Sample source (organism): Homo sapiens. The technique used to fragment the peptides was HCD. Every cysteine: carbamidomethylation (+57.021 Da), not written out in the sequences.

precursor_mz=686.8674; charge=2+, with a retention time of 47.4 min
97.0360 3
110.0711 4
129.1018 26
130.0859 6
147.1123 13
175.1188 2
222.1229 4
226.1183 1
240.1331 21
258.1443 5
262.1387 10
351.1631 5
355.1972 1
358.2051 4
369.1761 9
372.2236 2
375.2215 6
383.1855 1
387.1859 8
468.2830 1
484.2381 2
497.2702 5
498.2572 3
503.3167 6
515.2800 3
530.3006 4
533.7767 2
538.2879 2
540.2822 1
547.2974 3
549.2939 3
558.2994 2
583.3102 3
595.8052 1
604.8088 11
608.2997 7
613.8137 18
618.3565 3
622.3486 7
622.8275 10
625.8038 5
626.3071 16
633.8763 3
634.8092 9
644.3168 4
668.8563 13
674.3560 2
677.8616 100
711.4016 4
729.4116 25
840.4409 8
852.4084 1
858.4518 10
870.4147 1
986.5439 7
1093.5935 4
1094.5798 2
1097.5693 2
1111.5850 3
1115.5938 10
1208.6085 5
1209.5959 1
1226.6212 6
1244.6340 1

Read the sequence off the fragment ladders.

The 2+ precursor at m/z 686.8674 corresponds to a neutral mass of 1371.720 Da.

y ions in order from the C-terminus, measured from water plus a proton (19.018):
y1 147.1123: +128.0945 = K
y2 262.1387: +115.0264 = D
y3 375.2215: +113.0828 = L/I
y4 503.3167: +128.0952 = K
y6 729.4116: +226.0949 = a gap (could be E + P, in either order)
y7 858.4518: +129.0402 = E
y8 986.5439: +128.0921 = K
y9 1115.5938: +129.0499 = E
From the last y ion to the intact peptide (MH+): 257.13 = a gap (could be A + W, or E + K, or R + T, in either order)

For the b series, read from the N-terminus and start from a proton (1.007):
b2 258.1443: +257.1370 = a gap (could be E + K, or R + T, in either order)
b3 387.1859: +129.0416 = E
b4 515.2800: +128.0941 = K
b5 644.3168: +129.0368 = E
b7 870.4147: +226.0979 = a gap (could be E + P, in either order)
b9 1111.5850: +241.1703 = a gap (could be K + L/I, in either order)
b10 1226.6212: +115.0362 = D
Last b -> MH+ - H2O (whole peptide): 128.10 = K

Reading, N- to C-terminus: [257.1370]EKE[226.0979]KLDK (unresolved stretches are given as masses). Each L may be isoleucine.

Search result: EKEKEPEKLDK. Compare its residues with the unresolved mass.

The gap of 257.1370 is EK, calculated 257.138.
The gap of 226.0979 is PE, calculated 226.095.
Peptide mass: 1371.725 Da (calculated).

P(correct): 99%
Peaks accounted for:
147.1123	y1
262.1387	y2
375.2215	y3
503.3167	y4
729.4116	y6
858.4518	y7
986.5439	y8
1115.5938	y9
558.2994	y9++
622.3486	y10++
258.1443	b2
387.1859	b3
515.2800	b4
644.3168	b5
870.4147	b7
1111.5850	b9
1226.6212	b10
613.8137	b10++
129.1018	y1-H2O
130.0859	y1-NH3
711.4016	y6-H2O
840.4409	y7-H2O
1097.5693	y9-H2O
549.2939	y9-H2O++
240.1331	b2-H2O
369.1761	b3-H2O
497.2702	b4-H2O
498.2572	b4-NH3
626.3071	b5-H2O
852.4084	b7-H2O
1093.5935	b9-H2O
1094.5798	b9-NH3
547.2974	b9-H2O++
1208.6085	b10-H2O
1209.5959	b10-NH3
604.8088	b10-H2O++
677.8616	precursor-H2O++
355.1972	KEP internal
468.2830	PEKL internal
484.2381	EKEP internal
583.3102	PEKLD internal